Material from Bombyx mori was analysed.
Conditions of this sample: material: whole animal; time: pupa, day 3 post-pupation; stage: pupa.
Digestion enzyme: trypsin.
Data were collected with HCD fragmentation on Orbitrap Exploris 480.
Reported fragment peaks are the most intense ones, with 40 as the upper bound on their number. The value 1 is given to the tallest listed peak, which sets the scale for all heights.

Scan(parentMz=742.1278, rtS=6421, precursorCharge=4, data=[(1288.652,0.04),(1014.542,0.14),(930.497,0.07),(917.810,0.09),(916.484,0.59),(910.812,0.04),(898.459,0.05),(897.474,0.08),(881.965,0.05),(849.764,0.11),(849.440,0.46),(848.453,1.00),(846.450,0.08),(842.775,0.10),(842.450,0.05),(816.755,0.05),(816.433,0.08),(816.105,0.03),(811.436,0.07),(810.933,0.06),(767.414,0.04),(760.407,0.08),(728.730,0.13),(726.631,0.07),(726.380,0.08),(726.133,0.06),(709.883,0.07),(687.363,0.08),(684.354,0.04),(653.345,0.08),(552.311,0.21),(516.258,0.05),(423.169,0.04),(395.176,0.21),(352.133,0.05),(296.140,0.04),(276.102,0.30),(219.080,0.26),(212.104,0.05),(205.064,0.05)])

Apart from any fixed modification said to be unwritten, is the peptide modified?
Yes, it has oxidation on M2.

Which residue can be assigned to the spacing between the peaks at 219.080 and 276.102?
The interval measures 57.022 and matches glycine (G), residue mass 57.021.

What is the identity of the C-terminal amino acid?
Arginine (R).

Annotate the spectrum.
y6	687.363
y9 2+ +FLR	552.311
y11 2+ +SD	653.345
y12 2+ +L	709.883
y13 2+ +T	760.407
y14 2+ +T	810.933
y15 2+ +A	846.450
y16 2+ +A	881.965
y17 2+ +P	930.497
y19 2+ +PA	1014.542
y20 3+ +R	728.730
y22 3+ +FD	816.105
y23 3+ +P	848.453
y24 3+ +F	897.474
y25 3+ +G	916.484
b2 +AM(+15.99)	219.080
b3 +G	276.102
b4 +F	423.169
y11-NH3	1288.652
b3-CH4SO	212.104
a4	395.176
precursor-CH4SO 4+	726.133
internal M(+15.99)G	205.064
internal M(+15.99)GF	352.133
internal PFDR	516.258
precursor-CH4SO 4+ isotope	726.380
precursor-CH4SO 4+ 2nd isotope	726.631
y14 2+ isotope	811.436
y22 3+ isotope	816.433

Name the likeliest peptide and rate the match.
AM(+15.99)GFPFDRPAPAATTLSDFLRPNMAVR
Confidence in the match: near certain

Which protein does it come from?
Phenoloxidase subunit 1 (Q27451), residues 642 to 668 (not unique: other genes encoding it, 3).

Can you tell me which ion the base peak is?
m/z 848.453 = y23 3+; the last 23 residues (PFDRPAPAATTLSDFLRPNMAVR), charge 3+.

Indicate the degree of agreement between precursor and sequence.
Computed m/z 742.1257, giving +2.8 ppm error.